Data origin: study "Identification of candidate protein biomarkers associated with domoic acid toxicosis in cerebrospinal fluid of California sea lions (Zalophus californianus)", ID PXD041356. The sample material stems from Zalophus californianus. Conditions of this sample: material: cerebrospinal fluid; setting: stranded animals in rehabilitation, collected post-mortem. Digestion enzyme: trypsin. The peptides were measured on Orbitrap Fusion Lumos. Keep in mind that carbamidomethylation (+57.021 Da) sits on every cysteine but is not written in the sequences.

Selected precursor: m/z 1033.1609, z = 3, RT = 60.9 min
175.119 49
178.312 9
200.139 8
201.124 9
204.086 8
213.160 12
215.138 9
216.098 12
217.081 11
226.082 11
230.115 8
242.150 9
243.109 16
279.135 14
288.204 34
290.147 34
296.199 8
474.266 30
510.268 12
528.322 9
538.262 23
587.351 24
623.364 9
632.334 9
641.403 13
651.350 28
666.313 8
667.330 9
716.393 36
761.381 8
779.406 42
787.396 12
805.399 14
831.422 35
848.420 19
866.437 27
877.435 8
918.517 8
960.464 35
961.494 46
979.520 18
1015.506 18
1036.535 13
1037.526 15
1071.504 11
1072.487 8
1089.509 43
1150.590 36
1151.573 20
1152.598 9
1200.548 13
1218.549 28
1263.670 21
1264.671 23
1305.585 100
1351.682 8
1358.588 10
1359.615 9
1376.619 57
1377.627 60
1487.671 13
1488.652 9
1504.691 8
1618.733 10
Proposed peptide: IAESHLQSIGNLSENQASEEEDELGELR
Assignment confidence: 0.99
Other candidates: none found
Mods: none
Elemental formula: C127H205N37O53
Intensity explained: 71%
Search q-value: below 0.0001
Protein: Protein phosphatase 1 regulatory subunit 1B (PPP1R1B, A0A6J2FJW8)
Protein positions: 85-112
Neutral mass: 3096.461 Da
Order taken from the database: I1-H5, S13-E14, G25-E26
Explained peaks:
- 175.119: y1
- 201.124: SI internal
- 216.098: QS internal
- 217.081: ES internal
- 242.150: LQ internal
- 243.109: NQ internal
- 288.204: y2
- 474.266: y4
- 510.268: b10-NH3^2
- 538.262: b5
- 587.351: y5
- 632.334: b12^2
- 651.350: b6
- 716.393: y6
- 779.406: b7
- 831.422: y7
- 848.420: b8-H2O
- 866.437: b8
- 960.464: y8
- 979.520: b9
- 1036.535: b10
- 1071.504: y9-H2O
- 1072.487: y9-NH3
- 1089.509: y9
- 1150.590: b11
- 1200.548: y10-H2O
- 1218.549: y10
- 1263.670: b12
- 1264.671: b12+i
- 1305.585: y11
- 1376.619: y12
- 1377.627: y12+i
- 1504.691: y13
- 1618.733: y14